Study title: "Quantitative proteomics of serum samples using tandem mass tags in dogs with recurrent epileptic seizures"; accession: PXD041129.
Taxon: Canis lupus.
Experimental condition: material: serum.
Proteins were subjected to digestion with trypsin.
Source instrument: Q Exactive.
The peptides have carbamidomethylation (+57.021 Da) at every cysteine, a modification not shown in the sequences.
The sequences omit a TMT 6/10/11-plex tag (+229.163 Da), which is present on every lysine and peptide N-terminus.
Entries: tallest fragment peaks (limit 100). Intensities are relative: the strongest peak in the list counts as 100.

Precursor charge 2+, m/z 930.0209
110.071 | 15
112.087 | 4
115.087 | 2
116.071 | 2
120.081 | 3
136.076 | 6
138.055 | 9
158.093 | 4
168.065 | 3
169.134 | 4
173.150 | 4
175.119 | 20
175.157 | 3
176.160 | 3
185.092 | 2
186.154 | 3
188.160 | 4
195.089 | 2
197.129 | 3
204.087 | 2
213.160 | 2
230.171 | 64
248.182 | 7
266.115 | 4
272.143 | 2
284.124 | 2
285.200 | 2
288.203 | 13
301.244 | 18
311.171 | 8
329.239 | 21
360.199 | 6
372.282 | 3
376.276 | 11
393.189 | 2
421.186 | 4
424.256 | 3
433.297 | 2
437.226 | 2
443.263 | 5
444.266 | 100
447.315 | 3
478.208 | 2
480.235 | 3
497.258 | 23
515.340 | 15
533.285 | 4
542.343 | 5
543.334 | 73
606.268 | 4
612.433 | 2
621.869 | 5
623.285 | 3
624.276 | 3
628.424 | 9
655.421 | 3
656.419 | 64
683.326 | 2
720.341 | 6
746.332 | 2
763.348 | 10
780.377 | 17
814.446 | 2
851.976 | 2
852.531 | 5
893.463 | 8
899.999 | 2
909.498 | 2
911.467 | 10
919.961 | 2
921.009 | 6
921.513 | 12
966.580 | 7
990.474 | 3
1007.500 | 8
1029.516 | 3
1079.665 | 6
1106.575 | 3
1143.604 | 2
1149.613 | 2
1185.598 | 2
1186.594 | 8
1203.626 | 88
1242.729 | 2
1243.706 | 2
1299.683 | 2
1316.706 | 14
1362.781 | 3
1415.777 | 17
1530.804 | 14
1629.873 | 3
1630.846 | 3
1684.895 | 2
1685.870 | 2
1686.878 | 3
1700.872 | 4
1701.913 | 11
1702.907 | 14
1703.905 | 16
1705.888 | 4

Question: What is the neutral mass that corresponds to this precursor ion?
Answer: 1858.027 Da; that is (m/z − 1.00728) times 2.

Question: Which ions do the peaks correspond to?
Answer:
* 175.12 = y(1)
* 360.20 = y(3)
* 497.26 = y(4)
* 683.33 = y(6)
* 780.38 = y(7)
* 893.46 = y(8)
* 1007.50 = y(9)
* 1106.58 = y(10)
* 1203.63 = y(11)
* 1316.71 = y(12)
* 1415.78 = y(13)
* 1530.80 = y(14)
* 329.24 = b(1)
* 444.27 = b(2)
* 543.33 = b(3)
* 656.42 = b(4)
* 852.53 = b(6)
* 966.58 = b(7)
* 1079.67 = b(8)
* 1362.78 = b(11)
* 158.09 = y(1)-NH3
* 480.24 = y(4)-NH3
* 763.35 = y(7)-NH3
* 990.47 = y(9)-NH3
* 1186.59 = y(11)-NH3
* 1299.68 = y(12)-NH3
* 301.24 = a(1)
* 515.34 = a(3)
* 628.42 = a(4)
* 921.01 = precursor-H2O++
* 921.51 = precursor-NH3++
* 169.13 = internal PV-CO
* 195.09 = internal HG
* 197.13 = internal PV
* 213.16 = internal VI
* 266.12 = internal PGE-H2O
* 284.12 = internal PGE
* 311.17 = internal PVN
* 421.19 = internal PGEH
* 424.26 = internal IPVN
* 478.21 = internal PGEHG
* 606.27 = internal PGEHGQ
* 110.07 = H immonium
* 112.09 = R-NH3 immonium
* 230.17 = intact tag

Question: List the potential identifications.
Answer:
#1 VDVIPVNLPGEHGQR	99%

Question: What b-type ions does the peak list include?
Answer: b1, b2, b3, b4, b6, b7, b8 and b11.